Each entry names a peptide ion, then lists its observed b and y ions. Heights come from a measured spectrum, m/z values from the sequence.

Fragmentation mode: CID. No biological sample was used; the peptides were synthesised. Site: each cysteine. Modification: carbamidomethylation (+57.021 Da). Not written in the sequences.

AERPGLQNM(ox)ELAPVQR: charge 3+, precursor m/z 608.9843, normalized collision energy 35
201.087 : 2 = b2
227.624 : 2 = b4++
250.153 : 11 = y4++
285.672 : 4 = y5++
303.178 : 4 = y2
312.677 : 1 = b6++
342.214 : 2 = y6++
357.188 : 32 = b3
376.706 : 2 = b7++
402.246 : 6 = y3
433.728 : 6 = b8++
454.241 : 1 = b4
480.253 : 19 = y8++
499.299 : 87 = y4
507.245 : 31 = b9++
511.262 : 2 = b5
537.274 : 16 = y9++
570.336 : 65 = y5
571.767 : 49 = b10++
601.303 : 33 = y10++
624.346 : 8 = b6
628.309 : 68 = b11++
657.845 : 3 = y11++
663.827 : 100 = b12++
683.420 : 28 = y6
686.356 : 7 = y12++
712.354 : 1 = b13++
734.882 : 63 = y13++
752.405 : 12 = b7
761.888 : 5 = b14++
812.462 : 21 = y7
825.917 : 6 = b15++
866.448 : 5 = b8
959.498 : 5 = y8
1013.483 : 2 = b9
1073.541 : 1 = y9
1142.526 : 1 = b10
1326.647 : 3 = b12

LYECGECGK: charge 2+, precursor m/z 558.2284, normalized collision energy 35
204.134 : 2 = y2
275.618 : 2 = y5++
277.155 : 29 = b2
355.633 : 2 = y6++
364.165 : 11 = y3
406.197 : 10 = b3
420.155 : 6 = y7++
501.686 : 23 = y8++
550.229 : 86 = y5
566.228 : 1 = b4
710.260 : 39 = y6
752.292 : 6 = b6
839.302 : 100 = y7
912.323 : 5 = b7
969.344 : 5 = b8
1002.366 : 7 = y8

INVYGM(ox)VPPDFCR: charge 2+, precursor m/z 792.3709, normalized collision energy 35
228.134 : 3 = b2
327.203 : 11 = b3
335.150 : 6 = y2
445.713 : 5 = y7++
482.218 : 100 = y3
490.266 : 6 = b4
519.231 : 2 = y8++
547.287 : 20 = b5
597.245 : 48 = y4
629.273 : 11 = y10++
678.807 : 22 = y11++
694.323 : 43 = b6
735.829 : 9 = y12++
890.419 : 41 = y7
987.497 : 2 = b9
1037.454 : 16 = y8
1094.476 : 49 = y9
1102.524 : 17 = b10
1249.592 : 9 = b11
1257.539 : 33 = y10
1356.608 : 5 = y11
1409.623 : 5 = b12

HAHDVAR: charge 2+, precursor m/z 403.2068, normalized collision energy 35
175.119 : 8 = y1
209.103 : 68 = b2
246.156 : 4 = y2
280.632 : 1 = b5++
299.159 : 7 = y5++
316.151 : 2 = b6++
334.677 : 21 = y6++
345.224 : 32 = y3
346.162 : 7 = b3
460.251 : 17 = y4
461.189 : 23 = b4
560.258 : 2 = b5
597.310 : 100 = y5
631.295 : 6 = b6
668.347 : 20 = y6

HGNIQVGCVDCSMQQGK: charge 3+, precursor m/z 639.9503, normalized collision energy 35
204.134 : 10 = y2
275.640 : 8 = b5++
296.150 : 1 = y5++
309.131 : 1 = b3
325.174 : 13 = b6++
332.193 : 25 = y3
339.666 : 4 = y6++
353.685 : 12 = b7++
419.681 : 14 = y7++
422.215 : 10 = b4
433.701 : 17 = b8++
460.251 : 29 = y4
477.194 : 24 = y8++
483.235 : 24 = b9++
526.729 : 20 = y9++
540.748 : 10 = b10++
550.273 : 37 = b5
591.292 : 38 = y5
606.744 : 21 = y10++
620.763 : 35 = b11++
649.342 : 39 = b6
664.280 : 20 = b12++
678.324 : 35 = y6
684.789 : 20 = y12++
706.363 : 16 = b7
729.800 : 16 = b13++
748.818 : 3 = y13++
793.829 : 63 = b14++
805.360 : 2 = y14++
838.355 : 25 = y7
857.858 : 100 = b15++
862.382 : 2 = y15++
866.394 : 24 = b8
886.369 : 33 = b16++
953.382 : 49 = y8
965.462 : 18 = b9
1052.450 : 13 = y9
1080.489 : 7 = b10
1212.481 : 2 = y10
1240.520 : 2 = b11
1269.502 : 4 = y11
1458.592 : 1 = b13

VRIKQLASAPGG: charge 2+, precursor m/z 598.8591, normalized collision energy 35
230.114 : 44 = y3
256.177 : 2 = b2
301.151 : 5 = y4
369.261 : 2 = b3
405.271 : 3 = b7++
448.787 : 2 = b8++
459.220 : 2 = y6
471.274 : 2 = y10++
484.306 : 9 = b9++
497.356 : 8 = b4
532.832 : 7 = b10++
561.343 : 5 = b11++
572.304 : 2 = y7
625.414 : 4 = b5
700.362 : 2 = y8
738.498 : 8 = b6
809.536 : 17 = b7
896.568 : 8 = b8
941.541 : 2 = y10
967.605 : 100 = b9